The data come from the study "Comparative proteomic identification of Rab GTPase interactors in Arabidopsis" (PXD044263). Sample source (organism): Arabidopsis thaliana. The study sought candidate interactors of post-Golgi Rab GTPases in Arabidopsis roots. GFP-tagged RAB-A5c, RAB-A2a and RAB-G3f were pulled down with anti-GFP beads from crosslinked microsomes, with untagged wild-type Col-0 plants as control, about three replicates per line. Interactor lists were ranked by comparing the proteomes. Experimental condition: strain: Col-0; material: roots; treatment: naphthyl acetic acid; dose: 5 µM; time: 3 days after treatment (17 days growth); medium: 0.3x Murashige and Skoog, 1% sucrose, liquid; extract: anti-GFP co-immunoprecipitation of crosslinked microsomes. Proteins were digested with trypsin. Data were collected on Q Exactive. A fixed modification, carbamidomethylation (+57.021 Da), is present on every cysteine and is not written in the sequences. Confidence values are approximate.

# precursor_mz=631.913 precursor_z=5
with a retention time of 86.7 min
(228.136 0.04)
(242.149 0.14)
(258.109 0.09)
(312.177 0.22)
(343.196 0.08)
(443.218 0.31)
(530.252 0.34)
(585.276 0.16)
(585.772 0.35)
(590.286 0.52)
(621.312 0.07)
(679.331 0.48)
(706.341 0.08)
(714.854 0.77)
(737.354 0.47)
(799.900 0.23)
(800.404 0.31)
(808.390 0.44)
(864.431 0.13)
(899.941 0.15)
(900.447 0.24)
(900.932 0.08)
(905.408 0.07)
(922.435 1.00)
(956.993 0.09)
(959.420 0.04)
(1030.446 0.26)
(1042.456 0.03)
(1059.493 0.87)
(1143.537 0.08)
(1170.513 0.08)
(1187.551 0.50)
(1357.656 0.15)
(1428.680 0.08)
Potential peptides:
1. TLAGVEDEDKWLAEGIAGIQHNAFFMHR, 0.99
Modifications: none | Elemental formula: C141H211N39O42S | Matched intensity: 91% | Bond coverage: 14 of 27 | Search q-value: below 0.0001 | Observed mass: 3154.529 Da | Residues the ladder does not order: T1-G4, V5-L12, G15-I16, G18-I19, H27-R28
Annotated peaks:
ion	m/z
y7	922.435
y8	1059.493
b13++	714.854
y4	590.286
y9	1187.551
b12++	679.331
y5	737.354
y6	808.390
y9-NH3++	585.772
y8++	530.252
y14++ isotope	800.404
y3	443.218
b17++ isotope	900.447
y14++	799.900
y2	312.177
b17++	899.941
b12	1357.656
int(IQ)	242.149
b16++	864.431
int(AEG)	258.109
b13	1428.680
b4	343.196
b13-NH3++	706.341
y9-NH3	1170.513
y7-NH3	905.408
int(AGV)	228.136
y8-NH3	1042.456